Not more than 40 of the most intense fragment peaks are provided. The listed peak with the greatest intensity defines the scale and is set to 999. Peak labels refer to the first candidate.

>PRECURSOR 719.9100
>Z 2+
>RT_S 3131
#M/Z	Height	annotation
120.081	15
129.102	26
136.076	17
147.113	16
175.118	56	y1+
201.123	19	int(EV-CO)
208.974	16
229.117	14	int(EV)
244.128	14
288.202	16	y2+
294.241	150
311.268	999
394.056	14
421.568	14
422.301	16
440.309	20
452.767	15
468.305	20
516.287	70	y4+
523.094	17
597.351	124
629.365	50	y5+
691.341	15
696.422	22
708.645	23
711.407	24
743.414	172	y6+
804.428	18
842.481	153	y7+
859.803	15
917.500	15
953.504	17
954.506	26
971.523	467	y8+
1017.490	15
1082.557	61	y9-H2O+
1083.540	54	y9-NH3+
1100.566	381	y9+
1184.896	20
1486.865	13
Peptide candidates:
- PKLEEVNLNNIR, 0.90
Modified residues: none
Chemical formula: C62H107N19O20
Protein's organism: Homo sapiens
Observed mass: 1437.805 Da

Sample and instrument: The sample material stems from Homo sapiens. Fragmentation was carried out by HCD.